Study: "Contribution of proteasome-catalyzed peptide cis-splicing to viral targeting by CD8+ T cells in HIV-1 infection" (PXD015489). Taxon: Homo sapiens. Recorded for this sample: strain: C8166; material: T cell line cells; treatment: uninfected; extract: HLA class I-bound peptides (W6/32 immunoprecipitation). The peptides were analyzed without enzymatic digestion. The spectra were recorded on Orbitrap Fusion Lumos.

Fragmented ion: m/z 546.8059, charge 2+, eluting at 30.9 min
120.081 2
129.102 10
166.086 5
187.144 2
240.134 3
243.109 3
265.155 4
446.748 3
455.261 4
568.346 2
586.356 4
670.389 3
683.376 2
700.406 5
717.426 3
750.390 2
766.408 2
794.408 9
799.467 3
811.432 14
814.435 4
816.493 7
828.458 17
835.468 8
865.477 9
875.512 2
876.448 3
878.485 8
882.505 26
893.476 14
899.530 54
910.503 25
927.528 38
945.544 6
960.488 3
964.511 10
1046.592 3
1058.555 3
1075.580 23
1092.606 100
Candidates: {"KESKINQVF": 0.99}
PTMs: none; Molecular formula: C49H81N13O15; Error: -0.2 ppm; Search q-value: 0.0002; Neutral mass: 1091.597 Da; Residues whose order the peaks leave open: S3-I5
What each peak is:
y1: 166.086
y2: 265.155
y7: 835.468
y8: 964.511
b5: 586.356
b6: 700.406
b7: 828.458
b8: 927.528
b2-H2O: 240.134
b4-H2O: 455.261
b5-H2O: 568.346
b6-NH3: 683.376
b7-NH3: 811.432
b8-NH3: 910.503
a8: 899.530
parent: 1092.606
immonium F: 120.081